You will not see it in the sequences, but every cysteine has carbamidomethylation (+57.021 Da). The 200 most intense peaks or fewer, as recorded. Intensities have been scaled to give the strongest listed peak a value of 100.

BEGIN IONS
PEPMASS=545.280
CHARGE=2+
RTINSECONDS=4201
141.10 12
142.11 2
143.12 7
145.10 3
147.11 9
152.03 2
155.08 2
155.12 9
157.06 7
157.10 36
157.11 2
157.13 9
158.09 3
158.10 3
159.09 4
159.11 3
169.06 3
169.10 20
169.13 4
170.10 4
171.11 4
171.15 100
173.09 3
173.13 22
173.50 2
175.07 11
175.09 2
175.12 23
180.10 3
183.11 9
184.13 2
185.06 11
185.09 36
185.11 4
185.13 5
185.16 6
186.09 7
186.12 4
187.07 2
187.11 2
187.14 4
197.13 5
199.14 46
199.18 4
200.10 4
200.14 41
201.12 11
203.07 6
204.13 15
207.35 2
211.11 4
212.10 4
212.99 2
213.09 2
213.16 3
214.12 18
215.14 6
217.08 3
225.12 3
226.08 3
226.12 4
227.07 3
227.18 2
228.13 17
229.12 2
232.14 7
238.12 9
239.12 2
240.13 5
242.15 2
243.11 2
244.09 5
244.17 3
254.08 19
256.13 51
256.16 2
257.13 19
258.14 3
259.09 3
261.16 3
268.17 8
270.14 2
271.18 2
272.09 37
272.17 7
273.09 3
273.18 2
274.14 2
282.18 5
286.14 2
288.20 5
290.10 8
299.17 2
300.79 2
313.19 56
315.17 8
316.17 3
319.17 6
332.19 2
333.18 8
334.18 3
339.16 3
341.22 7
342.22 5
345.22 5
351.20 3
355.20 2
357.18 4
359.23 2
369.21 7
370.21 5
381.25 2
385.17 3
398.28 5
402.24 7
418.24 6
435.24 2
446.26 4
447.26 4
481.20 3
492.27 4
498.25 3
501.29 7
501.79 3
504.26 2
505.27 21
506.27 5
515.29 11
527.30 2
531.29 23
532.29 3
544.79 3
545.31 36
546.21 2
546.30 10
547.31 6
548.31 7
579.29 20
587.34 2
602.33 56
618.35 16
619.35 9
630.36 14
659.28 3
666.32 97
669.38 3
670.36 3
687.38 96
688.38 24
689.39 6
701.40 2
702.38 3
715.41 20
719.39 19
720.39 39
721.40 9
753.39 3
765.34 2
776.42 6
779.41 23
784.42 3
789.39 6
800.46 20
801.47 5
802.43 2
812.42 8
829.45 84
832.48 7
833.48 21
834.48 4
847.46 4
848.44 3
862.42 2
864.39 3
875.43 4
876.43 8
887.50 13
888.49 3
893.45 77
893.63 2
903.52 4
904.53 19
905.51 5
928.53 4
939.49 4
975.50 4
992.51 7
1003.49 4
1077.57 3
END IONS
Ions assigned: [(175.12, "y(1)"), (288.20, "y(2)"), (402.24, "y(3)"), (531.29, "y(4)"), (630.36, "y(5)"), (687.38, "y(6)"), (800.46, "y(7)"), (887.50, "y(8)"), (203.07, "b(2)"), (290.10, "b(3)"), (158.09, "y(1)-NH3"), (271.18, "y(2)-NH3"), (670.36, "y(6)-NH3"), (435.24, "y(8)-H2O++"), (185.06, "b(2)-H2O"), (272.09, "b(3)-H2O"), (385.17, "b(4)-H2O"), (175.07, "a(2)"), (273.09, "b(3)-H2O isotope"), (532.29, "y(4) isotope"), (688.38, "y(6) isotope"), (689.39, "y(6) 2nd isotope"), (801.47, "y(7) isotope")]
Rank 1: DSSLGVENLR
P(correct): 99%
PTMs: none
Formula: C44H76N14O18
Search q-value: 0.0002
Measured neutral mass: 1088.545 Da

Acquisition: Species: Rattus norvegicus. Liver homogenized in sodium deoxycholate buffer, reduced/alkylated (TCEP, chloroacetamide), trypsin digested, SDB-RPS StageTip cleanup; nanoLC C18 120 min gradient, Q Exactive HF-X DDA top20 HCD positive mode; MaxQuant LFQ. Recorded for this sample: strain: Sprague-Dawley; material: liver; treatment: none (standard diet alone); dose: 0 mg/kg body weight; medium: standard diet; time: 12 weeks. Cleaved with trypsin. Fragmentation was carried out by HCD.